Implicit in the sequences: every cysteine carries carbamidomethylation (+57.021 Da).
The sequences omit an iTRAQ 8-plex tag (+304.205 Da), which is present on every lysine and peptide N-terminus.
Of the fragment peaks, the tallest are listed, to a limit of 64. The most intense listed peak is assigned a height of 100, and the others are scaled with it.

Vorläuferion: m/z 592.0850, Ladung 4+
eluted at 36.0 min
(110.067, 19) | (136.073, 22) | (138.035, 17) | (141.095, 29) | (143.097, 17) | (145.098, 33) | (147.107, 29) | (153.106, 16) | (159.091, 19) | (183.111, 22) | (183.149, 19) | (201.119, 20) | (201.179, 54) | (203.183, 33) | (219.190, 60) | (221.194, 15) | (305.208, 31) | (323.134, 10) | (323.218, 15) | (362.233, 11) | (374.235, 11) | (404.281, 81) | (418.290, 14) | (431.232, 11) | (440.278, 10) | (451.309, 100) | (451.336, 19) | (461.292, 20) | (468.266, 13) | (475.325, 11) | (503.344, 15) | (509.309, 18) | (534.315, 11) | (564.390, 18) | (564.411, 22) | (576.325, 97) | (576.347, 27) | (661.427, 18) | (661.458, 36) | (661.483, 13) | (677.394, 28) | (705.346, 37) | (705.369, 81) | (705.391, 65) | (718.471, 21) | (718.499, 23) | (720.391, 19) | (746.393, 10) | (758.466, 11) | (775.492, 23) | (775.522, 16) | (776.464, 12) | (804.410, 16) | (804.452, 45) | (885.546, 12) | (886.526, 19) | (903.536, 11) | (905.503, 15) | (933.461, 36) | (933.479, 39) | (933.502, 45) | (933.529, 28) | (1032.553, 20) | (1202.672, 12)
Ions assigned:
m/z 564.411: y2+ +LK
m/z 661.458: y3+ +P
m/z 718.471: y4+ +G
m/z 775.492: y5+ +G
m/z 404.281: b1+ +V
m/z 576.325: b3+ +GD
m/z 705.369: b4+ +E
m/z 804.452: b5+ +V
m/z 933.479: b6+ +E
m/z 1032.553: b7+ +V
m/z 1202.672: b9+ +LG
m/z 758.466: y5-NH3+
m/z 886.526: y6-NH3+
m/z 431.232: internal LGLM[Oxidation]
Leading candidate: VGDEVEVLGLM[Oxidation]QGGPLK (99%)
Molecular formula: C90[13C]14H177N25[15N]2O32S | Calculated mass: 2364.3184 Da | Precursor mass error: -3.2 ppm | Matched intensity: 30% | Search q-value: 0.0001 | Precursor neutral mass: 2364.311 Da | Stretches of unproven order: G2-D3, L8-G9, L10-Q12, L16-K17

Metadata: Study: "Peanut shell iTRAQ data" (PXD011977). Material from Arachis hypogaea was analysed. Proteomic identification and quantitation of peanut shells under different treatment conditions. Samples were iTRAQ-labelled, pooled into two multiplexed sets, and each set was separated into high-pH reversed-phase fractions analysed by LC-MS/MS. Sample conditions: run type: fraction series; material: shell; extract: high-pH reversed-phase peptide fraction; itraq channels: mixed treatment conditions. Digestion: trypsin. Spectra were acquired on TripleTOF 5600.